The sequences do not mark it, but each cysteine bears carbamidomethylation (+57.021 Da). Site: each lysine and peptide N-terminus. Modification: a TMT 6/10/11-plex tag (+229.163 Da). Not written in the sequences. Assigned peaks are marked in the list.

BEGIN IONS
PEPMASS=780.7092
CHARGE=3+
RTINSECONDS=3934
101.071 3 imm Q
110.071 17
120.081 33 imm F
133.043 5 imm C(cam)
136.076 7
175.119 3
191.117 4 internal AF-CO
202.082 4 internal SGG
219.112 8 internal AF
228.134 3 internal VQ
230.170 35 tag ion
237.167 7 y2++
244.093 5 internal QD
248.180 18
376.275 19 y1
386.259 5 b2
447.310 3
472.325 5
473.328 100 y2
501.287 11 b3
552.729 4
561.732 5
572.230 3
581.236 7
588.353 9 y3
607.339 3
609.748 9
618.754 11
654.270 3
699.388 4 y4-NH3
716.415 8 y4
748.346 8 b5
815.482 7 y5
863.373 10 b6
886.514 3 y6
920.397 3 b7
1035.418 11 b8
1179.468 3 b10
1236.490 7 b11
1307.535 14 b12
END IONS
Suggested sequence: GVDSCDGDSGGAFAVQDPK
Probability correct: 0.99
PTMs: only the fixed ones
Chemical formula: C92[13C]8H156N24[15N]2O36S
Intensity explained: 77%
Taxon: Bos taurus
Order not fixed by the main ion series: G1-V2, S4-C5, S9-G10

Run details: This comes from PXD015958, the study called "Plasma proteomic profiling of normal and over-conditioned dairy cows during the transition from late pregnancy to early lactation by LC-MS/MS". The specimen is from Bos taurus. The sample: strain: Holstein; material: blood plasma. Enzyme used for proteolysis: trypsin. Which instrument? Q Exactive Plus.